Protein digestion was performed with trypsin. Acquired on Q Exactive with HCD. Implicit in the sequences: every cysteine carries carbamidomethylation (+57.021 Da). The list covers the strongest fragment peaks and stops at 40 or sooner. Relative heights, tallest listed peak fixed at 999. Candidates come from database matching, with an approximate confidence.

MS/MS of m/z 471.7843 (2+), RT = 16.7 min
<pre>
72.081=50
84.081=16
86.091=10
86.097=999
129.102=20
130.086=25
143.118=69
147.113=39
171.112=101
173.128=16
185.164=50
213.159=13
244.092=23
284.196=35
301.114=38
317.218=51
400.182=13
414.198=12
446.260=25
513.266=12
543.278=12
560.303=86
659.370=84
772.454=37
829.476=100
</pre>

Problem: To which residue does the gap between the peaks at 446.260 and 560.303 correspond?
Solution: The gap equals 114.043 and corresponds to asparagine (N), which has a residue mass of 114.043.

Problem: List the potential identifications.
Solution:
* LGLVNEGIK (99%)

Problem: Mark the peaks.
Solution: 147.113 -> y1 | 317.218 -> y3 | 446.260 -> y4 | 560.303 -> y5 | 659.370 -> y6 | 772.454 -> y7 | 829.476 -> y8 | 171.112 -> b2 | 284.196 -> b3 | 129.102 -> y1-H2O | 130.086 -> y1-NH3 | 543.278 -> y5-NH3 | 143.118 -> a2 | 185.164 -> int LV-CO | 213.159 -> int LV | 244.092 -> int NE | 301.114 -> int NEG | 400.182 -> int VNEG | 414.198 -> int NEGI | 72.081 -> imm V | 84.081 -> imm K-NH3 | 86.097 -> imm L/I